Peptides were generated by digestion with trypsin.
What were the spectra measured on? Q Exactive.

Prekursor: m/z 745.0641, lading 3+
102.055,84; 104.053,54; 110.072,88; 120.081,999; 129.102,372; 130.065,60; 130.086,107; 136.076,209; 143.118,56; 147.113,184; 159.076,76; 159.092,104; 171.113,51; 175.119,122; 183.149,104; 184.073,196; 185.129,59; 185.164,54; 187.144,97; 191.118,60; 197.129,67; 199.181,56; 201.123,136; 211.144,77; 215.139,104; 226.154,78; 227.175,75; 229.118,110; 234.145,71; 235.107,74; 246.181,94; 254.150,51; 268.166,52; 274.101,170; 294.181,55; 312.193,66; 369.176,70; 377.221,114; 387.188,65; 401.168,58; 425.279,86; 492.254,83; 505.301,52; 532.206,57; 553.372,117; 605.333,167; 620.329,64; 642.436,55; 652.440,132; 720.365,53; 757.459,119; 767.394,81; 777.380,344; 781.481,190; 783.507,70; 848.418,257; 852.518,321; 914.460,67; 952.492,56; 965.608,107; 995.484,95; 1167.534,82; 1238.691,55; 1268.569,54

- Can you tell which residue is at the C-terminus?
  K (lysine).

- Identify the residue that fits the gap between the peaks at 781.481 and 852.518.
  The step is 71.037; alanine (A) has residue mass 71.037 and matches it.

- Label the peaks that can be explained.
  120.081 imm(F); 129.102 y1-18; 777.380 y7; 852.518 b8; 848.418 y8; 781.481 b7; 147.113 y1; 274.101 int TGD; 605.333 y5; 201.123 int VE-28; 652.440 b6; 553.372 b5; 377.221 y3; 229.118 int VE; 965.608 b9; 130.086 y1-17; 215.139 int TL; 187.144 int TL-28; 995.484 y9; 246.181 y2; 425.279 int PTLL; 102.055 imm(E); 492.254 y4; 1167.534 y11; 226.154 b2; 159.076 int TG; 227.175 int LL; 197.129 int TL-18; 312.193 int PTL; 387.188 int LTGD; 185.129 int AL; 401.168 int GDLD; 199.181 int LL-28; 294.181 int PTL-18; 1238.691 b12; 104.053 imm(M); 1268.569 y12; 720.365 y6

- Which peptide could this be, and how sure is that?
  KPTLLVEALTGDFAGDLDMVK (prob. 99%)

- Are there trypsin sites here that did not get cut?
  No, none.

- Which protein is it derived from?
  Lipoyl synthase, mitochondrial (NCU00565, Q7SF84), residues 240 to 260.

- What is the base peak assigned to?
  At m/z 120.081: imm(F), corresponding to the immonium ion of phenylalanine.

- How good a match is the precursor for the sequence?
  Taking 745.0643 as the calculated m/z, the error equals -0.3 ppm.